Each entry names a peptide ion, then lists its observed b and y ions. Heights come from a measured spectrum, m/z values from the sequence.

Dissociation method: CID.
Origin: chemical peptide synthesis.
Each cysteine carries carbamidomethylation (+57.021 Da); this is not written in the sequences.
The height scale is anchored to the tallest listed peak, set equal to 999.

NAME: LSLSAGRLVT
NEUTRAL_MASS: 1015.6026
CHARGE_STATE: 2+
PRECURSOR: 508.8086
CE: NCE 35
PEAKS
* 201.123,80 <b2>
* 219.134,50 <y2>
* 314.207,30 <b3>
* 332.218,60 <y3>
* 399.745,240 <b8++>
* 401.239,70 <b4>
* 408.751,270 <y8++>
* 449.279,999 <b9++>
* 452.267,50 <y9++>
* 472.277,130 <b5>
* 488.319,50 <y4>
* 545.341,410 <y5>
* 616.378,230 <y6>
* 685.399,80 <b7>
* 703.410,370 <y7>
* 798.483,310 <b8>
* 816.494,170 <y8>
* 897.552,200 <b9>
* 903.526,40 <y9>

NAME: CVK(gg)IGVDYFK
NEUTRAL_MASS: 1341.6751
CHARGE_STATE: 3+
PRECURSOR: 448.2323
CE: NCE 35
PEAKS
* 147.113,20 <y1>
* 251.626,90 <b3++>
* 260.106,160 <b2>
* 286.639,110 <y4++>
* 294.181,789 <y2>
* 308.168,340 <b4++>
* 336.174,140 <y5++>
* 336.679,140 <b5++>
* 364.684,150 <y6++>
* 386.213,440 <b6++>
* 421.226,170 <y7++>
* 457.245,160 <y3>
* 502.244,180 <b3>
* 525.258,20 <b8++>
* 542.295,569 <y8++>
* 572.271,999 <y4>
* 591.830,30 <y9++>
* 598.792,50 <b9++>
* 615.328,360 <b4>
* 671.340,220 <y5>
* 672.350,170 <b5>
* 728.361,689 <y6>
* 771.418,20 <b6>
* 841.445,50 <y7>

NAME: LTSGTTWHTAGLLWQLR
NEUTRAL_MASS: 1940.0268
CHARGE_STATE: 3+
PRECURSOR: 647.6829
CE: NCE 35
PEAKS
* 215.139,50 <b2>
* 288.203,30 <y2>
* 302.171,10 <b3>
* 358.216,30 <y5++>
* 416.262,60 <y3>
* 443.269,10 <y7++>
* 528.759,20 <b10++>
* 529.311,20 <y9++>
* 557.270,20 <b11++>
* 597.841,20 <y10++>
* 602.341,280 <y4>
* 613.812,120 <b12++>
* 670.354,170 <b13++>
* 690.880,20 <y11++>
* 715.425,110 <y5>
* 741.404,80 <y12++>
* 763.394,20 <b14++>
* 791.928,20 <y13++>
* 820.439,100 <y14++>
* 827.423,40 <b15++>
* 828.509,30 <y6>
* 863.955,999 <y15++>
* 883.965,10 <b16++>
* 884.426,30 <b8>
* 885.531,70 <y7>
* 914.479,120 <y16++>
* 956.568,10 <y8>
* 1057.615,10 <y9>
* 1226.616,20 <b12>

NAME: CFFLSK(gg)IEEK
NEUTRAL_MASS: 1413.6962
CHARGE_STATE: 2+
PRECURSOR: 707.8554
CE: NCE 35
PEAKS
* 276.155,100 <y2>
* 308.106,250 <b2>
* 405.198,120 <y3>
* 449.218,10 <b6++>
* 455.175,819 <b3>
* 480.772,30 <y7++>
* 505.760,10 <b7++>
* 518.282,280 <y4>
* 554.306,90 <y8++>
* 568.259,120 <b4>
* 570.281,20 <b8++>
* 627.840,70 <y9++>
* 634.803,40 <b9++>
* 655.291,100 <b5>
* 760.420,310 <y5>
* 847.452,999 <y6>
* 897.429,100 <b6>
* 960.536,629 <y7>
* 1010.513,140 <b7>
* 1107.604,709 <y8>
* 1139.555,110 <b8>
* 1268.598,110 <b9>

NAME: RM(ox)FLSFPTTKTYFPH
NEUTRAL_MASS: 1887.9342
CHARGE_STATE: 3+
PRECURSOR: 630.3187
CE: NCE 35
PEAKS
* 253.130,238 <y2>
* 282.134,32 <y4++>
* 396.706,32 <y6++>
* 400.198,79 <y3>
* 447.229,48 <y7++>
* 448.228,32 <b7++>
* 451.212,16 <b3>
* 498.752,48 <b8++>
* 546.280,698 <y9++>
* 563.261,111 <y4>
* 564.296,127 <b4>
* 613.324,127 <b10++>
* 619.814,48 <y10++>
* 651.328,222 <b5>
* 664.309,476 <y5>
* 719.872,16 <y12++>
* 745.379,127 <b12++>
* 792.404,127 <y6>
* 793.406,79 <y13++>
* 798.397,999 <b6>
* 818.913,380 <b13++>
* 867.440,301 <b14++>
* 893.452,127 <y7>
* 895.449,48 <b7>
* 994.499,111 <y8>
* 996.497,159 <b8>
* 1091.552,111 <y9>
* 1097.545,143 <b9>

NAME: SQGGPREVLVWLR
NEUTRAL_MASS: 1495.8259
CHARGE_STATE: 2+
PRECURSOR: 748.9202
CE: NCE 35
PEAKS
* 216.098,10 <b2>
* 273.119,31 <b3>
* 288.203,72 <y2>
* 330.141,31 <b4>
* 356.672,21 <b7++>
* 393.255,10 <y6++>
* 427.194,31 <b5>
* 457.777,247 <y7++>
* 462.749,72 <b9++>
* 474.282,371 <y3>
* 512.283,51 <b10++>
* 535.827,21 <y8++>
* 573.351,268 <y4>
* 583.295,196 <b6>
* 584.353,206 <y9++>
* 605.322,134 <b11++>
* 612.864,93 <y10++>
* 641.375,247 <y11++>
* 661.864,82 <b12++>
* 686.435,381 <y5>
* 705.404,185 <y12++>
* 712.337,268 <b7>
* 785.503,402 <y6>
* 811.406,103 <b8>
* 914.546,299 <y7>
* 924.490,340 <b9>
* 1023.558,999 <b10>
* 1070.647,10 <y8>
* 1209.637,412 <b11>
* 1224.721,10 <y10>
* 1322.722,546 <b12>

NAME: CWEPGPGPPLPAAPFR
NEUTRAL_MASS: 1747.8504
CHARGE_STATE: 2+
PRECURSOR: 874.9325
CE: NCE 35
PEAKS
* 347.117,160 <b2>
* 419.240,140 <y3>
* 476.160,380 <b3>
* 483.282,30 <y9++>
* 490.277,60 <y4>
* 560.319,50 <y11++>
* 561.314,60 <y5>
* 588.830,10 <y12++>
* 630.234,60 <b5>
* 637.356,989 <y13++>
* 658.367,370 <y6>
* 701.878,190 <y14++>
* 727.287,30 <b6>
* 771.451,10 <y7>
* 784.308,90 <b7>
* 868.504,10 <y8>
* 965.557,130 <y9>
* 1022.578,20 <y10>
* 1091.498,230 <b10>
* 1119.631,130 <y11>
* 1176.652,40 <y12>
* 1259.588,50 <b12>
* 1273.705,999 <y13>
* 1330.625,120 <b13>
* 1402.748,60 <y14>
* 1574.746,40 <b15>

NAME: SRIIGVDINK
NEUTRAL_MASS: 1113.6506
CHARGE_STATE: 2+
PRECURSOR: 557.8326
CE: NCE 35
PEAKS
* 244.140,110 <b2>
* 261.156,150 <y2>
* 357.224,90 <b3>
* 371.216,10 <b7++>
* 374.240,370 <y3>
* 470.309,140 <b4>
* 489.267,120 <y4>
* 527.330,40 <b5>
* 626.398,250 <b6>
* 645.357,80 <y6>
* 741.425,999 <b7>
* 758.441,40 <y7>
* 854.509,350 <b8>
* 871.525,80 <y8>
* 968.552,220 <b9>

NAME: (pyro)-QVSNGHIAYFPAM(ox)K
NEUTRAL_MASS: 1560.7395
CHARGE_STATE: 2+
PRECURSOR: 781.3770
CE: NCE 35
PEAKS
* 294.148,70 <y2>
* 298.140,10 <b3>
* 365.185,40 <y3>
* 412.183,10 <b4>
* 422.207,10 <y7++>
* 462.238,689 <y4>
* 469.204,50 <b5>
* 478.749,20 <y8++>
* 547.279,80 <y9++>
* 550.762,40 <b10++>
* 575.789,50 <y10++>
* 599.288,50 <b11++>
* 606.263,699 <b6>
* 609.307,440 <y5>
* 632.811,90 <y11++>
* 634.807,30 <b12++>
* 676.327,130 <y12++>
* 708.324,140 <b13++>
* 719.347,769 <b7>
* 725.861,20 <y13++>
* 772.370,659 <y6>
* 790.384,310 <b8>
* 843.407,749 <y7>
* 953.448,619 <b9>
* 956.491,330 <y8>
* 1093.550,60 <y9>
* 1100.516,999 <b10>
* 1150.571,30 <y10>
* 1197.569,20 <b11>
* 1268.606,100 <b12>
* 1351.646,20 <y12>
* 1415.641,130 <b13>

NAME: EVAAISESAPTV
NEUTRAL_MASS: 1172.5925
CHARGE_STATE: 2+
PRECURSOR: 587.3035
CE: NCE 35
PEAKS
* 219.134,20 <y2>
* 229.118,20 <b2>
* 300.155,80 <b3>
* 316.187,290 <y3>
* 371.193,120 <b4>
* 387.224,80 <y4>
* 474.256,130 <y5>
* 484.277,649 <b5>
* 571.309,90 <b6>
* 603.298,40 <y6>
* 690.330,999 <y7>
* 700.351,80 <b7>
* 787.383,100 <b8>
* 803.415,50 <y8>
* 858.420,320 <b9>
* 874.452,40 <y9>
* 955.473,10 <b10>
* 1056.521,60 <b11>